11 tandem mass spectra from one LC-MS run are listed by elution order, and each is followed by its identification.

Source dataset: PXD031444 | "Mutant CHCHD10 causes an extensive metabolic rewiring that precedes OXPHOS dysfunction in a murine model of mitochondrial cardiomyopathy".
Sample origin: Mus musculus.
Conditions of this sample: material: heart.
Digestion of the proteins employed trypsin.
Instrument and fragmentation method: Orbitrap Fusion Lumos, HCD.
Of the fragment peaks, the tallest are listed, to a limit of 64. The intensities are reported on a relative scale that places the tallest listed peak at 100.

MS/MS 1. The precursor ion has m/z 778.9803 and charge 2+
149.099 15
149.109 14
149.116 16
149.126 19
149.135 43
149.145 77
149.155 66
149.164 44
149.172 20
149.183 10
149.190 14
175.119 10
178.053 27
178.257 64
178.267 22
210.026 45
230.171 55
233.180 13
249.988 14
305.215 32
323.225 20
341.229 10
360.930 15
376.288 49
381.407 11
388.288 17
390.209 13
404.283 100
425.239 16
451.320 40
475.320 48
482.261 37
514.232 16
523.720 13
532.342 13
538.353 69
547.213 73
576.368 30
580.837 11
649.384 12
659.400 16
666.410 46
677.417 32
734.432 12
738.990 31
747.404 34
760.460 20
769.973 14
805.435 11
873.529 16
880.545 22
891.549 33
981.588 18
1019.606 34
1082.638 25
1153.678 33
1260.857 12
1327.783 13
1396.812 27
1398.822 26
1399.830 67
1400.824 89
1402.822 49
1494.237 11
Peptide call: (+304.21)-VATTTIQSK(+304.21), near certain, 99%
Modifications: a TMTpro tag on the N-terminus and a TMTpro tag on K9; Theoretical neutral mass: 1555.9431 Da; Order taken from the database: T5-I6
Fragment ions:
149.099 15 ?
149.109 14 ?
149.116 16 ?
149.126 19 ?
149.135 43 ?
149.145 77 ?
149.155 66 ?
149.164 44 ?
149.172 20 ?
149.183 10 ?
149.190 14 ?
175.119 10 ?
178.053 27 ?
178.257 64 ?
178.267 22 ?
210.026 45 ?
230.171 55 ?
233.180 13 ?
249.988 14 ?
305.215 32 intact tag
323.225 20 ?
341.229 10 ?
360.930 15 ?
376.288 49 a1
381.407 11 ?
388.288 17 ?
390.209 13 ?
404.283 100 b1
425.239 16 ?
451.320 40 y1
475.320 48 b2
482.261 37 ?
514.232 16 ?
523.720 13 ?
532.342 13 ?
538.353 69 y2
547.213 73 ?
576.368 30 b3
580.837 11 ?
649.384 12 y3-NH3
659.400 16 b4-H2O
666.410 46 y3
677.417 32 b4
734.432 12 ?
738.990 31 ?
747.404 34 ?
760.460 20 b5-H2O
769.973 14 p-H2O²⁺
805.435 11 ?
873.529 16 b6-H2O
880.545 22 y5
891.549 33 b6
981.588 18 y6
1019.606 34 b7
1082.638 25 y7
1153.678 33 y8
1260.857 12 ?
1327.783 13 ?
1396.812 27 ?
1398.822 26 ?
1399.830 67 ?
1400.824 89 ?
1402.822 49 ?
1494.237 11 ?

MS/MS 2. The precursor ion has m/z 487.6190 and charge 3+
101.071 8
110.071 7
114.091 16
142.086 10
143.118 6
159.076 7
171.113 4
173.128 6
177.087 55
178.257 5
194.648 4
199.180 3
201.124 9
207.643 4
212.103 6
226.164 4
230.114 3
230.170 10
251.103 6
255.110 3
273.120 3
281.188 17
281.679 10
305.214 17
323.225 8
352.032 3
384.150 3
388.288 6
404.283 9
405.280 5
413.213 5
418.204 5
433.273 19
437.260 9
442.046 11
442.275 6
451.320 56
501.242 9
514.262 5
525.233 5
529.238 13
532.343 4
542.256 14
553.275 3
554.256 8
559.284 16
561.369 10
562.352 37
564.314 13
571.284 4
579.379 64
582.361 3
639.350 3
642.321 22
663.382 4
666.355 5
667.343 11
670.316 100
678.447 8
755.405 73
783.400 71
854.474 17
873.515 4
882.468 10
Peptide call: (+42.01)-VDREQLVQK(+304.21), near certain, 99%
Modifications: acetylation on the N-terminus and a TMTpro tag on K9; Theoretical neutral mass: 1459.8319 Da; Order taken from the database: D2-R3
Fragment ions:
101.071 8 immonium Q
110.071 7 ?
114.091 16 a1
142.086 10 b1
143.118 6 ?
159.076 7 ?
171.113 4 ?
173.128 6 ?
177.087 55 ?
178.257 5 ?
194.648 4 ?
199.180 3 ?
201.124 9 ?
207.643 4 ?
212.103 6 ?
226.164 4 y1²⁺
230.114 3 ?
230.170 10 ?
251.103 6 ?
255.110 3 ?
273.120 3 ?
281.188 17 ?
281.679 10 y2-NH3²⁺
305.214 17 intact tag
323.225 8 ?
352.032 3 ?
384.150 3 ?
388.288 6 ?
404.283 9 ?
405.280 5 ?
413.213 5 b3
418.204 5 ?
433.273 19 ?
437.260 9 ?
442.046 11 ?
442.275 6 ?
451.320 56 y1
501.242 9 ?
514.262 5 a4
525.233 5 b4-NH3
529.238 13 DREQ internal
532.343 4 ?
542.256 14 b4
553.275 3 ?
554.256 8 ?
559.284 16 ?
561.369 10 y2-H2O
562.352 37 y2-NH3
564.314 13 ?
571.284 4 ?
579.379 64 y2
582.361 3 ?
639.350 3 ?
642.321 22 a5
663.382 4 ?
666.355 5 ?
667.343 11 ?
670.316 100 b5
678.447 8 y3
755.405 73 a6
783.400 71 b6
854.474 17 a7
873.515 4 ?
882.468 10 b7

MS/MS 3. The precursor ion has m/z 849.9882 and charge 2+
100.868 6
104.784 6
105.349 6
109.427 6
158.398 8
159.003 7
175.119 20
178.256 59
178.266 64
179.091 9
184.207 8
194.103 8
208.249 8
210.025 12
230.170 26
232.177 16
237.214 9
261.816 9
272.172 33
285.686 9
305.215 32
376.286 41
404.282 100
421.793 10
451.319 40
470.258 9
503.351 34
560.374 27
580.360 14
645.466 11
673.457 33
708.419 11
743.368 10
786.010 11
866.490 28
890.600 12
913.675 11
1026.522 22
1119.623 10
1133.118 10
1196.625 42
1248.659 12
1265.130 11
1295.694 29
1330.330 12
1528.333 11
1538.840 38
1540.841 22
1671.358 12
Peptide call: (+304.21)-VVGIC(+57.02)GTQEK(+304.21), near certain, 99%
Modifications: a TMTpro tag on the N-terminus, carbamidomethylation on C5 and a TMTpro tag on K10; Theoretical neutral mass: 1697.9631 Da; Order taken from the database: G6-T7
Fragment ions:
100.868 6 ?
104.784 6 ?
105.349 6 ?
109.427 6 ?
158.398 8 ?
159.003 7 ?
175.119 20 ?
178.256 59 ?
178.266 64 ?
179.091 9 ?
184.207 8 ?
194.103 8 ?
208.249 8 ?
210.025 12 ?
230.170 26 ?
232.177 16 ?
237.214 9 ?
261.816 9 ?
272.172 33 ?
285.686 9 ?
305.215 32 intact tag
376.286 41 a1
404.282 100 b1
421.793 10 ?
451.319 40 y1
470.258 9 ?
503.351 34 b2
560.374 27 b3
580.360 14 y2
645.466 11 a4
673.457 33 b4
708.419 11 y3
743.368 10 ?
786.010 11 ?
866.490 28 y5
890.600 12 ?
913.675 11 ?
1026.522 22 y6
1119.623 10 b8
1133.118 10 ?
1196.625 42 y8
1248.659 12 b9
1265.130 11 ?
1295.694 29 y9
1330.330 12 ?
1528.333 11 ?
1538.840 38 ?
1540.841 22 ?
1671.358 12 ?

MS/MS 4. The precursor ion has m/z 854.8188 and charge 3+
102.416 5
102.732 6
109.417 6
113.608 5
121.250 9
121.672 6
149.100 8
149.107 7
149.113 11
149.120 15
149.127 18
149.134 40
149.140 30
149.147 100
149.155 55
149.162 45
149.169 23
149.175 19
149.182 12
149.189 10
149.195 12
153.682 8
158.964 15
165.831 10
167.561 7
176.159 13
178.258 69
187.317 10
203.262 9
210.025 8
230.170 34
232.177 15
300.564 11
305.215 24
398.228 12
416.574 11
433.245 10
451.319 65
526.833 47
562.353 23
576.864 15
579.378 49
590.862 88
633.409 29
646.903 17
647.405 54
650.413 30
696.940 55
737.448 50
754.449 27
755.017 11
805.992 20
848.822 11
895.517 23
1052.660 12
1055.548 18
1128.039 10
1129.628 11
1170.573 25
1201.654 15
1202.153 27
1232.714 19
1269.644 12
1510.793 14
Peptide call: (+304.21)-LK(+304.21)SDGALVDC(+57.02)GTSAQK(+304.21), near certain, 99%
Modifications: a TMTpro tag on the N-terminus, a TMTpro tag on K2, carbamidomethylation on C10 and a TMTpro tag on K16; Theoretical neutral mass: 2561.4305 Da; Order taken from the database: L1-D4, G5-A6, G11-T12
Fragment ions:
102.416 5 ?
102.732 6 ?
109.417 6 ?
113.608 5 ?
121.250 9 ?
121.672 6 ?
149.100 8 ?
149.107 7 ?
149.113 11 ?
149.120 15 ?
149.127 18 ?
149.134 40 ?
149.140 30 ?
149.147 100 ?
149.155 55 ?
149.162 45 ?
149.169 23 ?
149.175 19 ?
149.182 12 ?
149.189 10 ?
149.195 12 ?
153.682 8 ?
158.964 15 ?
165.831 10 ?
167.561 7 ?
176.159 13 ?
178.258 69 ?
187.317 10 ?
203.262 9 ?
210.025 8 ?
230.170 34 ?
232.177 15 ?
300.564 11 ?
305.215 24 intact tag
398.228 12 ?
416.574 11 ?
433.245 10 ?
451.319 65 y1
526.833 47 b4²⁺
562.353 23 y2-NH3
576.864 15 ?
579.378 49 y2
590.862 88 b6²⁺
633.409 29 ?
646.903 17 ?
647.405 54 b7²⁺
650.413 30 y3
696.940 55 b8²⁺
737.448 50 y4
754.449 27 b9²⁺
755.017 11 ?
805.992 20 ?
848.822 11 p-H2O³⁺
895.517 23 y6
1052.660 12 b4
1055.548 18 y7
1128.039 10 ?
1129.628 11 ?
1170.573 25 y8
1201.654 15 ?
1202.153 27 ?
1232.714 19 ?
1269.644 12 y9
1510.793 14 y12

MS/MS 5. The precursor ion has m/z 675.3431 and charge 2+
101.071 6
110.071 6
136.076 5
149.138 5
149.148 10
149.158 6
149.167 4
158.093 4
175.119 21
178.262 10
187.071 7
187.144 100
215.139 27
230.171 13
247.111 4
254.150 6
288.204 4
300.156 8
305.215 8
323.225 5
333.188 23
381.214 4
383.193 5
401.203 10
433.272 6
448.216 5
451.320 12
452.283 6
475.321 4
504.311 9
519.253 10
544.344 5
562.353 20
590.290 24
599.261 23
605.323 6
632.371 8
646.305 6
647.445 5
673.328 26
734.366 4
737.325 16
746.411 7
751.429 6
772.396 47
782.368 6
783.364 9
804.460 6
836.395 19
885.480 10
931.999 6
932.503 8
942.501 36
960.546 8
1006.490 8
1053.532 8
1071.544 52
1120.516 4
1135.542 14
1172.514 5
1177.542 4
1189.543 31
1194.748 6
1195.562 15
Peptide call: (+304.21)-FIADC(+57.02)YTR, very likely, 90%
Modifications: a TMTpro tag on the N-terminus and carbamidomethylation on C5; Theoretical neutral mass: 1348.6770 Da; Order taken from the database: I2-D4, C5-T7
Fragment ions:
101.071 6 ?
110.071 6 ?
136.076 5 immonium Y
149.138 5 ?
149.148 10 ?
149.158 6 ?
149.167 4 ?
158.093 4 y1-NH3
175.119 21 y1
178.262 10 ?
187.071 7 ?
187.144 100 ?
215.139 27 ?
230.171 13 ?
247.111 4 ?
254.150 6 ?
288.204 4 ?
300.156 8 ?
305.215 8 intact tag
323.225 5 ?
333.188 23 ?
381.214 4 ?
383.193 5 ?
401.203 10 ?
433.272 6 ?
448.216 5 ?
451.320 12 ?
452.283 6 b1
475.321 4 ?
504.311 9 ?
519.253 10 ?
544.344 5 ?
562.353 20 ?
590.290 24 ?
599.261 23 y4
605.323 6 ?
632.371 8 ?
646.305 6 ?
647.445 5 ?
673.328 26 ?
734.366 4 ?
737.325 16 ?
746.411 7 ?
751.429 6 b4
772.396 47 ?
782.368 6 ?
783.364 9 ?
804.460 6 ?
836.395 19 ?
885.480 10 ?
931.999 6 ?
932.503 8 ?
942.501 36 ?
960.546 8 ?
1006.490 8 ?
1053.532 8 ?
1071.544 52 ?
1120.516 4 ?
1135.542 14 ?
1172.514 5 ?
1177.542 4 ?
1189.543 31 ?
1194.748 6 ?
1195.562 15 ?

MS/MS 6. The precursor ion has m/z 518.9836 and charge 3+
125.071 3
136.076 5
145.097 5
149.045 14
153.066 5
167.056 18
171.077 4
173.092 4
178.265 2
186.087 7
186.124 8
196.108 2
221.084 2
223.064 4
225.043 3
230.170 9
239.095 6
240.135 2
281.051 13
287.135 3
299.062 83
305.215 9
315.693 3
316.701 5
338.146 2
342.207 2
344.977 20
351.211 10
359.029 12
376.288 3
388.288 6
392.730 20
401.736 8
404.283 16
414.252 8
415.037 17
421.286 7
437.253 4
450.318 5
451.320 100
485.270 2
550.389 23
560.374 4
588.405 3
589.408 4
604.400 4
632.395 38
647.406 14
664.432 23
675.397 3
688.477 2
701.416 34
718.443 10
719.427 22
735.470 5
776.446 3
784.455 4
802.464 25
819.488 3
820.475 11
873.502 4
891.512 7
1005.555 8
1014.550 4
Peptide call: (+304.21)-VDLSTANVK(+304.21), near certain, 99%
Modifications: a TMTpro tag on the N-terminus and a TMTpro tag on K9; Theoretical neutral mass: 1553.9274 Da; Order taken from the database: D2-L3
Fragment ions:
125.071 3 ?
136.076 5 ?
145.097 5 TA-CO internal
149.045 14 ?
153.066 5 ?
167.056 18 ?
171.077 4 ?
173.092 4 TA internal
178.265 2 ?
186.087 7 AN internal
186.124 8 ?
196.108 2 ?
221.084 2 ?
223.064 4 ?
225.043 3 ?
230.170 9 ?
239.095 6 ?
240.135 2 ?
281.051 13 ?
287.135 3 TAN internal
299.062 83 ?
305.215 9 intact tag
315.693 3 ?
316.701 5 ?
338.146 2 ?
342.207 2 ?
344.977 20 ?
351.211 10 ?
359.029 12 ?
376.288 3 a1
388.288 6 ?
392.730 20 ?
401.736 8 ?
404.283 16 b1
414.252 8 ?
415.037 17 ?
421.286 7 ?
437.253 4 ?
450.318 5 ?
451.320 100 y1
485.270 2 ?
550.389 23 y2
560.374 4 ?
588.405 3 ?
589.408 4 ?
604.400 4 a3
632.395 38 b3
647.406 14 y3-NH3
664.432 23 y3
675.397 3 ?
688.477 2 ?
701.416 34 b4-H2O
718.443 10 y4-NH3
719.427 22 b4
735.470 5 y4
776.446 3 ?
784.455 4 ?
802.464 25 b5-H2O
819.488 3 y5-NH3
820.475 11 b5
873.502 4 b6-H2O
891.512 7 b6
1005.555 8 b7
1014.550 4 ?

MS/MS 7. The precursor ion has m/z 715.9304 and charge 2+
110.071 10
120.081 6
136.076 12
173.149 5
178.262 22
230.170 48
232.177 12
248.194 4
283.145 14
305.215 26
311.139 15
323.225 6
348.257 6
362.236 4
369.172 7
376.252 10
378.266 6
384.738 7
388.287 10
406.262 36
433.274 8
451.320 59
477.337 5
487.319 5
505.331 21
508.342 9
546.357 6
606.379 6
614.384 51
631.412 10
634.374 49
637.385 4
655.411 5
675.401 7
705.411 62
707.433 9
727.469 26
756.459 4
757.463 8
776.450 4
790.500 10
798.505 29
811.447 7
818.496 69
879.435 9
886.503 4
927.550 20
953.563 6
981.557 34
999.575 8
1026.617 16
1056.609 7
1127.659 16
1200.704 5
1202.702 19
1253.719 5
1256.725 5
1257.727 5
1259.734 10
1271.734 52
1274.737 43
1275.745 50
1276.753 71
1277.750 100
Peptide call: (+304.21)-AGIETFGK(+304.21), very likely, 90%
Modifications: a TMTpro tag on the N-terminus and a TMTpro tag on K8; Theoretical neutral mass: 1429.8426 Da; Order taken from the database: none
Fragment ions:
110.071 10 ?
120.081 6 immonium F
136.076 12 ?
173.149 5 ?
178.262 22 ?
230.170 48 ?
232.177 12 ?
248.194 4 ?
283.145 14 ?
305.215 26 intact tag
311.139 15 ?
323.225 6 ?
348.257 6 a1
362.236 4 ?
369.172 7 ?
376.252 10 b1
378.266 6 ?
384.738 7 ?
388.287 10 ?
406.262 36 ?
433.274 8 b2
451.320 59 y1
477.337 5 ?
487.319 5 ?
505.331 21 ?
508.342 9 y2
546.357 6 b3
606.379 6 ?
614.384 51 ?
631.412 10 ?
634.374 49 ?
637.385 4 ?
655.411 5 y3
675.401 7 b4
705.411 62 ?
707.433 9 ?
727.469 26 ?
756.459 4 y4
757.463 8 ?
776.450 4 b5
790.500 10 ?
798.505 29 ?
811.447 7 ?
818.496 69 ?
879.435 9 ?
886.503 4 ?
927.550 20 ?
953.563 6 ?
981.557 34 y6-NH3
999.575 8 ?
1026.617 16 ?
1056.609 7 ?
1127.659 16 ?
1200.704 5 ?
1202.702 19 ?
1253.719 5 ?
1256.725 5 ?
1257.727 5 ?
1259.734 10 ?
1271.734 52 ?
1274.737 43 ?
1275.745 50 ?
1276.753 71 ?
1277.750 100 ?
Probably mixed in: (+304.21)-TVEALYK(+304.21), 2+, precursor 716.44. Ions: b2 = 505.331, y2 = 614.384, b3 = 634.374, b4 = 705.411, y3 = 727.469, y4 = 798.505, b5 = 818.496, y5 = 927.550, y6 = 1026.617

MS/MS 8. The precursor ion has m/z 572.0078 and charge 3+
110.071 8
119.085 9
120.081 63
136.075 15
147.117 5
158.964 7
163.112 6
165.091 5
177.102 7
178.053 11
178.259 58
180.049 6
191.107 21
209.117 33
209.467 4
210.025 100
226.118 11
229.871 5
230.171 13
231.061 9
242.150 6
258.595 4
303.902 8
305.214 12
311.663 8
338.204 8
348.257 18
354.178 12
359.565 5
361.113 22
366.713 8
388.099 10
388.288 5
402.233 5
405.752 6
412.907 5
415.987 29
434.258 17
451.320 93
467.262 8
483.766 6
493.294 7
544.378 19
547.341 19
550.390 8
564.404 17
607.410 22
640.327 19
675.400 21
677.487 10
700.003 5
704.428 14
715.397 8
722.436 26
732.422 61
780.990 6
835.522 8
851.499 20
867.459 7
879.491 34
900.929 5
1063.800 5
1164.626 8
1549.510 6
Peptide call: (+304.21)-ELQGFLDGVK(+304.21), near certain, 99%
Modifications: a TMTpro tag on the N-terminus and a TMTpro tag on K10; Theoretical neutral mass: 1712.9958 Da; Order taken from the database: none
Fragment ions:
110.071 8 ?
119.085 9 ?
120.081 63 immonium F
136.075 15 ?
147.117 5 ?
158.964 7 ?
163.112 6 ?
165.091 5 ?
177.102 7 ?
178.053 11 ?
178.259 58 ?
180.049 6 ?
191.107 21 ?
209.117 33 ?
209.467 4 ?
210.025 100 ?
226.118 11 ?
229.871 5 ?
230.171 13 ?
231.061 9 ?
242.150 6 ?
258.595 4 ?
303.902 8 ?
305.214 12 intact tag
311.663 8 ?
338.204 8 ?
348.257 18 ?
354.178 12 ?
359.565 5 ?
361.113 22 ?
366.713 8 ?
388.099 10 ?
388.288 5 ?
402.233 5 ?
405.752 6 ?
412.907 5 ?
415.987 29 ?
434.258 17 b1
451.320 93 y1
467.262 8 ?
483.766 6 ?
493.294 7 ?
544.378 19 ?
547.341 19 b2
550.390 8 y2
564.404 17 ?
607.410 22 y3
640.327 19 ?
675.400 21 b3
677.487 10 ?
700.003 5 ?
704.428 14 y4-H2O
715.397 8 b4-NH3
722.436 26 y4
732.422 61 b4
780.990 6 ?
835.522 8 y5
851.499 20 a5
867.459 7 ?
879.491 34 b5
900.929 5 ?
1063.800 5 ?
1164.626 8 b8
1549.510 6 ?

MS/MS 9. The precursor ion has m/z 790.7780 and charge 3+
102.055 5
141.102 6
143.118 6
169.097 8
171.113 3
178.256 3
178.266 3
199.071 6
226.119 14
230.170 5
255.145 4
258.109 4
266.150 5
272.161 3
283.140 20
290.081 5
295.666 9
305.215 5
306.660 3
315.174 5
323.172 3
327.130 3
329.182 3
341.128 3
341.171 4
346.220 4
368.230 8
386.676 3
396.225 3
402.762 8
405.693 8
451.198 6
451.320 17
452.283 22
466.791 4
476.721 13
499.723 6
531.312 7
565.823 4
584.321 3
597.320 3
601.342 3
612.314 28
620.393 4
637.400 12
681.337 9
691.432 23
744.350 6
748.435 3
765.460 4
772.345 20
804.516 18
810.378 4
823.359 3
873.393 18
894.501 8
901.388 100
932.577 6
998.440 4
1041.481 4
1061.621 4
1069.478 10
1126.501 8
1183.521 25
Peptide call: (+304.21)-LTTALQESAASVEQWK(+304.21), near certain, 99%
Modifications: a TMTpro tag on the N-terminus and a TMTpro tag on K16; Theoretical neutral mass: 2369.3088 Da; Order taken from the database: L1-T3, S8-V12
Fragment ions:
102.055 5 immonium E
141.102 6 ?
143.118 6 ?
169.097 8 ?
171.113 3 ?
178.256 3 ?
178.266 3 ?
199.071 6 ?
226.119 14 ?
230.170 5 ?
255.145 4 ?
258.109 4 ?
266.150 5 ?
272.161 3 ?
283.140 20 ?
290.081 5 ?
295.666 9 ?
305.215 5 intact tag
306.660 3 ?
315.174 5 ?
323.172 3 ?
327.130 3 ?
329.182 3 ?
341.128 3 ?
341.171 4 ?
346.220 4 ?
368.230 8 ?
386.676 3 ?
396.225 3 ?
402.762 8 ?
405.693 8 ?
451.198 6 ?
451.320 17 y1
452.283 22 ?
466.791 4 ?
476.721 13 ?
499.723 6 ?
531.312 7 ?
565.823 4 ?
584.321 3 ?
597.320 3 ?
601.342 3 ?
612.314 28 ?
620.393 4 b3
637.400 12 y2
681.337 9 ?
691.432 23 b4
744.350 6 ?
748.435 3 y3-NH3
765.460 4 y3
772.345 20 ?
804.516 18 b5
810.378 4 ?
823.359 3 ?
873.393 18 ?
894.501 8 y4
901.388 100 ?
932.577 6 b6
998.440 4 ?
1041.481 4 ?
1061.621 4 b7
1069.478 10 ?
1126.501 8 ?
1183.521 25 ?

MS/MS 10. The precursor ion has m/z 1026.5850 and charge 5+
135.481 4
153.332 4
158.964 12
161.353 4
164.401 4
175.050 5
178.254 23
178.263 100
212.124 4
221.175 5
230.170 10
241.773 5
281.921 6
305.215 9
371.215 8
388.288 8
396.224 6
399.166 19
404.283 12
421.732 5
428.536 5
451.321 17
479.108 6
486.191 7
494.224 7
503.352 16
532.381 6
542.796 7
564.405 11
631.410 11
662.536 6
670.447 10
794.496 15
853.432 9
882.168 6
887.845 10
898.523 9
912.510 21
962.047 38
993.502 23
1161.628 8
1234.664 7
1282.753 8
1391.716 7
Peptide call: (+304.21)-VVQC(+57.02)SDLGLDK(+304.21)VPWDFPPDTTLLDLQNNK(+304.21)ITEIK(+304.21), very likely, 90%
Modifications: a TMTpro tag on the N-terminus, carbamidomethylation on C4, a TMTpro tag on K11, a TMTpro tag on K29 and a TMTpro tag on K34; Theoretical neutral mass: 5127.8312 Da; Order taken from the database: C4-D6, L7-D10, P13-F16, P18-N28, K29-I30, T31-E32
Fragment ions:
135.481 4 ?
153.332 4 ?
158.964 12 ?
161.353 4 ?
164.401 4 ?
175.050 5 ?
178.254 23 ?
178.263 100 ?
212.124 4 ?
221.175 5 ?
230.170 10 ?
241.773 5 ?
281.921 6 ?
305.215 9 intact tag
371.215 8 ?
388.288 8 ?
396.224 6 ?
399.166 19 PWD internal
404.283 12 b1
421.732 5 ?
428.536 5 ?
451.321 17 y1
479.108 6 ?
486.191 7 ?
494.224 7 ?
503.352 16 b2
532.381 6 ?
542.796 7 ?
564.405 11 y2
631.410 11 b3
662.536 6 ?
670.447 10 y6²⁺
794.496 15 y4
853.432 9 ?
882.168 6 ?
887.845 10 y18³⁺
898.523 9 ?
912.510 21 b11²⁺
962.047 38 b12²⁺
993.502 23 b6
1161.628 8 ?
1234.664 7 b16²⁺
1282.753 8 y17²⁺
1391.716 7 b10

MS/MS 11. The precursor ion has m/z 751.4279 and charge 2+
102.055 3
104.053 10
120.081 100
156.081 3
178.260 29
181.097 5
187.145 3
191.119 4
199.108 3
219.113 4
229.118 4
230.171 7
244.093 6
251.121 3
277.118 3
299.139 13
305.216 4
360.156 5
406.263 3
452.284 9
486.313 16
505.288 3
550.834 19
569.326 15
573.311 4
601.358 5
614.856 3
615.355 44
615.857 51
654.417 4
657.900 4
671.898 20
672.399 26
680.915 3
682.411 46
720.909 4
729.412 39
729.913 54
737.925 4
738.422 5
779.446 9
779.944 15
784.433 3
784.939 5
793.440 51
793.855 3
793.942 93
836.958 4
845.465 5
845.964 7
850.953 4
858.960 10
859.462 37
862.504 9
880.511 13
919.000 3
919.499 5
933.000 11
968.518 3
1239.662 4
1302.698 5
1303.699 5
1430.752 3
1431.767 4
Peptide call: (+304.21)-TYLPTFETII, very likely, 90%
Modifications: a TMTpro tag on the N-terminus; Theoretical neutral mass: 1500.8400 Da; Order taken from the database: P4-T5, F6-I10
Fragment ions:
102.055 3 immonium E
104.053 10 ?
120.081 100 immonium F
156.081 3 ?
178.260 29 ?
181.097 5 ?
187.145 3 ?
191.119 4 ?
199.108 3 ?
219.113 4 ?
229.118 4 ?
230.171 7 ?
244.093 6 ?
251.121 3 ?
277.118 3 ?
299.139 13 ?
305.216 4 intact tag
360.156 5 ?
406.263 3 b1
452.284 9 ?
486.313 16 ?
505.288 3 ?
550.834 19 ?
569.326 15 b2
573.311 4 ?
601.358 5 ?
614.856 3 ?
615.355 44 ?
615.857 51 ?
654.417 4 a3
657.900 4 ?
671.898 20 ?
672.399 26 ?
680.915 3 ?
682.411 46 b3
720.909 4 ?
729.412 39 ?
729.913 54 ?
737.925 4 ?
738.422 5 ?
779.446 9 ?
779.944 15 ?
784.433 3 ?
784.939 5 ?
793.440 51 ?
793.855 3 ?
793.942 93 ?
836.958 4 ?
845.465 5 ?
845.964 7 ?
850.953 4 ?
858.960 10 ?
859.462 37 ?
862.504 9 b5-H2O
880.511 13 b5
919.000 3 ?
919.499 5 ?
933.000 11 ?
968.518 3 ?
1239.662 4 b8-H2O
1302.698 5 ?
1303.699 5 ?
1430.752 3 ?
1431.767 4 ?